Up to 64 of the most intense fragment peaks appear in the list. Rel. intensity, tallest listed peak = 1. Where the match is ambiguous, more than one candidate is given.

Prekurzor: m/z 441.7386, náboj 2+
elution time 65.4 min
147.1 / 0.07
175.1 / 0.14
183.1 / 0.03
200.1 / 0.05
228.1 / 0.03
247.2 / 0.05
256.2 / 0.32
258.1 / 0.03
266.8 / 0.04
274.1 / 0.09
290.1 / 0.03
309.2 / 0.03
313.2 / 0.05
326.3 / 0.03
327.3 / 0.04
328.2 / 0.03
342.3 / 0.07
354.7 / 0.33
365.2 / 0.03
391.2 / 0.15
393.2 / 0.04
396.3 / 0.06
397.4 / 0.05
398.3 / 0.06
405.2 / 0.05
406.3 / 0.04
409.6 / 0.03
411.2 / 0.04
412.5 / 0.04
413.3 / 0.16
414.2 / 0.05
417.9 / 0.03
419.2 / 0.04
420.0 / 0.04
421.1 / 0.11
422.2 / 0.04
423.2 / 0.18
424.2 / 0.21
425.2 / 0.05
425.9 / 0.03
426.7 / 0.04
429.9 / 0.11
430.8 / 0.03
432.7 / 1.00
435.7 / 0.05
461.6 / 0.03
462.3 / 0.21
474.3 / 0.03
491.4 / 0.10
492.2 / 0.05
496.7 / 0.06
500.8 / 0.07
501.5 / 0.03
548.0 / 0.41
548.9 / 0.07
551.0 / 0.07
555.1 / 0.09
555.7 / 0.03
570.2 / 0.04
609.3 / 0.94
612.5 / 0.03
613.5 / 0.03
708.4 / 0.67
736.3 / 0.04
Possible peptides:
  SSVFAPFK - 99%
Modifications: none | Molecular formula: C43H63N9O11 | Calculated monoisotopic mass: 881.4647 Da | Error: -2.3 ppm | Matched intensity: 56% | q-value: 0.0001 | Species: Staphylococcus aureus | Order not shown by the fragments: P6-F7
Annotated peaks:
- b2, 175.1
- b3-H2O, 256.2
- b3, 274.1
- y6 2+, 354.7
- y3, 391.2
- b4, 421.1
- b4 isotope, 422.2
- p-H2O 2+, 432.7
- y4, 462.3
- y5, 609.3
- y6, 708.4
- b7, 736.3

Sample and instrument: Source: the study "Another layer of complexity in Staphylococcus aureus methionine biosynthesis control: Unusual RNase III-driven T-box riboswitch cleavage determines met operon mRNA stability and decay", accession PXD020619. The sample material stems from Staphylococcus aureus subsp. aureus str. Newman. Sample details: strain: Newman; material: cells; medium: chemically defined medium without methionine; treatment: methionine addition after methionine deprivation; dose: 10 mM methionine; time: 240 min after methionine addition; method: Orbitrap Elite, label-free. The enzyme used for digestion was trypsin. Fragmentation type: CID. Fragment tolerance: 0.5 m/z.